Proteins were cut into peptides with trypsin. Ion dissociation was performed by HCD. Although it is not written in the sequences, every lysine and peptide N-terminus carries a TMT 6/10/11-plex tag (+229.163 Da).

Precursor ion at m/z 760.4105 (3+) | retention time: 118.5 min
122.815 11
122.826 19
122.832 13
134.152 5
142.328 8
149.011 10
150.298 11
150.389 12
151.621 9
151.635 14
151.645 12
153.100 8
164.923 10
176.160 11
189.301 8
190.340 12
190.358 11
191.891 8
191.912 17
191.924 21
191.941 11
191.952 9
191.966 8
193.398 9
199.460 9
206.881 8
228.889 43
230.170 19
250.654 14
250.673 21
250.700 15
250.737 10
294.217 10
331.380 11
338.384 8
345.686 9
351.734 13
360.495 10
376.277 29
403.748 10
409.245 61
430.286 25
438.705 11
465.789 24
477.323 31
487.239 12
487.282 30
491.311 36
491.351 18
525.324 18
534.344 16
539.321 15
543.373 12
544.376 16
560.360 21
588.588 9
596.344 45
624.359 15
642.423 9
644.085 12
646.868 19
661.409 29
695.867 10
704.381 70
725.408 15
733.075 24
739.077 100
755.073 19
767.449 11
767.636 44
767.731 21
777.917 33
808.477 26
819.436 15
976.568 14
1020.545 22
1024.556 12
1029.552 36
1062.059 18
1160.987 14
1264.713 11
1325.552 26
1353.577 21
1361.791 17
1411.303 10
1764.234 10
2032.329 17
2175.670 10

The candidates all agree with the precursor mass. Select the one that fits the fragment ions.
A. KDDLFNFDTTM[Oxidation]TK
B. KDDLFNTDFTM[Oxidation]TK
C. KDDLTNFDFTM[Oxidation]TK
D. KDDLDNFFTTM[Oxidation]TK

B fits best. Ion matches (b and y): 11 for A, 13 for B, 11 for C and 9 for D.

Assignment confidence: 0.99
Fragment annotation:
* 230.170 = whole tag
* 294.217 = b1^2
* 351.734 = b2^2
* 376.277 = y1
* 409.245 = b3^2
* 465.789 = b4^2
* 477.323 = y2
* 539.321 = b5^2
* 560.360 = y3-CH4SO
* 596.344 = b6^2
* 624.359 = y3
* 646.868 = b7^2
* 661.409 = y4-CH4SO
* 695.867 = b8-NH3^2
* 704.381 = b8^2
* 725.408 = y4
* 739.077 = prec-CH4SO^3
* 777.917 = b9^2
* 808.477 = y5-CH4SO
* 819.436 = b10-H2O^2
* 1024.556 = y7-CH4SO